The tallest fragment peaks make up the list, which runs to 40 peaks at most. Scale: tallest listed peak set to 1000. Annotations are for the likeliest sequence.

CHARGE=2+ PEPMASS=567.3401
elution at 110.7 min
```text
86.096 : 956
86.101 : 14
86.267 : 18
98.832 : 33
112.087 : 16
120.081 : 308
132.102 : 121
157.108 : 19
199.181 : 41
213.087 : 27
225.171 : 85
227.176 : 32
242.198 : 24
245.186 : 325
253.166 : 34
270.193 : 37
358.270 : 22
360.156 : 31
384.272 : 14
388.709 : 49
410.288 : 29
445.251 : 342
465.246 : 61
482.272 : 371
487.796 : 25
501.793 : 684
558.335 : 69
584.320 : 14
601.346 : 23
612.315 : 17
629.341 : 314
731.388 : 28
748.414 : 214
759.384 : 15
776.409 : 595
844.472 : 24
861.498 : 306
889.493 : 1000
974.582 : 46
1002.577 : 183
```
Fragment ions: imm L/I 86.096, imm R-NH3 112.087, imm F 120.081, y1 132.102, PD internal 213.087, y2-H2O 227.176, a2 242.198, y2 245.186, b2-NH3 253.166, b2 270.193, y3 358.270, PDF internal 360.156, b6 2+ 388.709, b7 2+ 445.251, b4-NH3 465.246, b4 482.272, b8 2+ 501.793, p-H2O 2+ 558.335, a5 601.346, b5-NH3 612.315, b5 629.341, a6 748.414, b6-NH3 759.384, b6 776.409, a7 861.498, b7 889.493, a8 974.582, b8 1002.577
ID: RLPDFFLLL, 0.99
Modified residues: none
Elemental formula: C57H88N12O12
Calculated mass: 1132.6645 Da
Error: +1.0 ppm
Matched intensity: 95%
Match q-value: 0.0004
Protein match: Junctional adhesion molecule C (JAM3, Q9BX67)
Residues: 14-22
Observed mass: 1132.666 Da
Stretches of unproven order: R1-L2, P3-D4

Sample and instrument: The sample derives from Homo sapiens. Recorded for this sample: run type: fraction series; strain: SK-N-MC expressing HLA-A*02:01; material: cells; health: Ewing sarcoma; treatment: interferon gamma; dose: 100 IU/mL; time: 24 h; extract: HLA class I peptides (bb7.2 immunoprecipitation); fraction: 10. The peptides were measured without protease digestion. Instrument: Orbitrap Fusion, HCD.